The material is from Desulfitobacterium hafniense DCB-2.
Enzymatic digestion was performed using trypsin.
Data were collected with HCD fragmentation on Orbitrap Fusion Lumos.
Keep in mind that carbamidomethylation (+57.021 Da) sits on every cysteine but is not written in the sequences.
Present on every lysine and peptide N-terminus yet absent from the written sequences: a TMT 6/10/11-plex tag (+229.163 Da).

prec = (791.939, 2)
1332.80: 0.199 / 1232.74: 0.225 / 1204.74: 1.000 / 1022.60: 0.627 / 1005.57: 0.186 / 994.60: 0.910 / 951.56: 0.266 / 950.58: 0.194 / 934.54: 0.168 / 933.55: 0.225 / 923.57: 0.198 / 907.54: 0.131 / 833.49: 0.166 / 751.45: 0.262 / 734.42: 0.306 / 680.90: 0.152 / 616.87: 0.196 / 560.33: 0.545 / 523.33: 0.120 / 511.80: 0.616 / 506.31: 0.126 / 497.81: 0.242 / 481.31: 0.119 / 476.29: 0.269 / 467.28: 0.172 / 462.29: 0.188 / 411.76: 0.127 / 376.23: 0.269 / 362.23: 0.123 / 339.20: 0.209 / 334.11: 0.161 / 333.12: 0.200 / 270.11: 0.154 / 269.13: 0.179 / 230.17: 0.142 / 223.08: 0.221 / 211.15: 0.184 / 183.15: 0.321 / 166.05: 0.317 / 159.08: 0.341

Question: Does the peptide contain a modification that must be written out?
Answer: The answer is yes: oxidation on M12.

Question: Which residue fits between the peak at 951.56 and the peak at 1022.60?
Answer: Observed 71.04, residue mass 71.04, matched to alanine (A).

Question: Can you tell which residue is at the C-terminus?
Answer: The residue is methionine (M).

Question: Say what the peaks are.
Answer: y1+ 166.05 | y2+ 223.08 | b2+ 523.33 | b4+ 751.45 | b6+ 951.56 | b6++ 476.29 | b7+ 1022.60 | b7++ 511.80 | b8++ 560.33 | b9+ 1232.74 | b9++ 616.87 | b10++ 680.90 | y2-CH4SO+ 159.08 | y3-H2O+ 333.12 | y3-NH3+ 334.11 | b2-NH3+ 506.31 | b4-NH3+ 734.42 | b5-NH3+ 833.49 | b6-H2O+ 933.55 | b6-NH3+ 934.54 | b6-H2O++ 467.28 | b7-NH3+ 1005.57 | a6+ 923.57 | a7+ 994.60 | a9+ 1204.74 | internal PL-CO 183.15 | internal PL 211.15 | internal PLQ 339.20 | whole tag 230.17

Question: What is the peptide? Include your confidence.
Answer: HRVEVTAPLQGM(ox) (near certain)